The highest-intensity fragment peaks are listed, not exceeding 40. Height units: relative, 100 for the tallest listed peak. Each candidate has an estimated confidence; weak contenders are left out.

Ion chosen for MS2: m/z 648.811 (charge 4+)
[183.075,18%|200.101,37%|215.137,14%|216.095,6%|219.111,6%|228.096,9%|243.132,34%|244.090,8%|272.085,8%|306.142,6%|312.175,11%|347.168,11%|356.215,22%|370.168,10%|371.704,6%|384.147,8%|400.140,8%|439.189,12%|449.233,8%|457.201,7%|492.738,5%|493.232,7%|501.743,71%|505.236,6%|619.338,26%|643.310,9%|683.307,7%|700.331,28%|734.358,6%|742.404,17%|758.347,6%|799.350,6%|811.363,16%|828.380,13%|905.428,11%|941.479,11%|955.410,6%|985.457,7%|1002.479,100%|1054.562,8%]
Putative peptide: AQFASPGSQSVQDSSIPGNDGLHHR (90%)
Modifications: none
Calculated monoisotopic mass: 2591.2113 Da
Intensity explained: 62%
Bond coverage: 9 of 24
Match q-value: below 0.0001
Taxon: Phaeodactylum tricornutum
Residues whose order the peaks leave open: A1-Q2, A4-S5, P6-I16, G18-N19, G21-L22, H24-R25
What each peak is:
312.18: y(2)
449.23: y(3)
619.34: y(5)
734.36: y(6)
905.43: y(8)
1002.48: y(9)
501.74: y(9)(2+)
200.10: b(2)
347.17: b(3)
505.24: b(5)
985.46: y(9)-NH3
492.74: y(9)-H2O(2+)
493.23: y(9)-NH3(2+)
758.35: y(14)-NH3(2+)
183.08: b(2)-NH3
216.10: int(SQ)
219.11: int(FA)
244.09: int(QD)
306.14: int(FAS)
370.17: int(PGSQ)
384.15: int(PGND)
457.20: int(PGSQS)

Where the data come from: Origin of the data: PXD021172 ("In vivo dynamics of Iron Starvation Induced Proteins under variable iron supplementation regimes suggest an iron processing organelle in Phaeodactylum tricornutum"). This sample is of Phaeodactylum tricornutum origin. Recorded for this sample: material: cells. Enzymatic digestion was performed using trypsin. Tandem mass spectra were obtained on Q Exactive Plus.